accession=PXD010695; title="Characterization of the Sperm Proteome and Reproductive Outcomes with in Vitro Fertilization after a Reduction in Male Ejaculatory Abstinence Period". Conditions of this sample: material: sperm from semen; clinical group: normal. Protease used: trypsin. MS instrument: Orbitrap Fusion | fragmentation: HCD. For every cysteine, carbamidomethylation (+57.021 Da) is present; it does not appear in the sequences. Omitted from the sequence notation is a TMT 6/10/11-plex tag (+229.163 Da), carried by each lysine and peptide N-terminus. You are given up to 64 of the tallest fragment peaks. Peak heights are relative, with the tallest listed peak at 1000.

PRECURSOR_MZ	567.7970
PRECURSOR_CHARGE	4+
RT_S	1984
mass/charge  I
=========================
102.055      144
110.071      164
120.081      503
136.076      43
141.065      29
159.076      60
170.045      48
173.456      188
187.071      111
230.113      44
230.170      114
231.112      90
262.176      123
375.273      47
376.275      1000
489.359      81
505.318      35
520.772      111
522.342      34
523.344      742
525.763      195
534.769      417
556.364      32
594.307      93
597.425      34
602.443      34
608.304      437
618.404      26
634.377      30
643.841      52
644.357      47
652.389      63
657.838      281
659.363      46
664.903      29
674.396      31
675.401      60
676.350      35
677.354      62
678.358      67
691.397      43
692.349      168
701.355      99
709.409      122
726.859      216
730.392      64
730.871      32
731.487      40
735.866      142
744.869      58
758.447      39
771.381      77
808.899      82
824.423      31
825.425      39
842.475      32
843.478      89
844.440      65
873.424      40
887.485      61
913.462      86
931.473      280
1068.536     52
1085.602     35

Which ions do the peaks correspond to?
376.275 is y1, 523.344 is y2, 262.176 is y2 2+, 652.389 is y3, 709.409 is y4, 844.440 is b5, 931.473 is b6, 1068.536 is b7, 534.769 is b7 2+, 608.304 is b8 2+, 657.838 is b9 2+, 701.355 is b10 2+, 744.869 is b11 2+, 808.899 is b13 2+, 873.424 is b14 2+, 634.377 is y3-H2O, 691.397 is y4-H2O, 913.462 is b6-H2O, 525.763 is b7-H2O 2+, 692.349 is b10-H2O 2+, 735.866 is b11-H2O 2+, 771.381 is b12-H2O 2+, 141.065 is internal SA-H2O, 159.076 is internal SA, 187.071 is internal GE, 102.055 is imm E, 110.071 is imm H, 120.081 is imm F, 230.170 is intact tag

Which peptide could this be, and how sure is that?
AIEDWSHFVSSAGEFK 0.99

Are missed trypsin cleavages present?
None present.

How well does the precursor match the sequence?
Against the calculated m/z of 567.7980, the error is -1.7 ppm.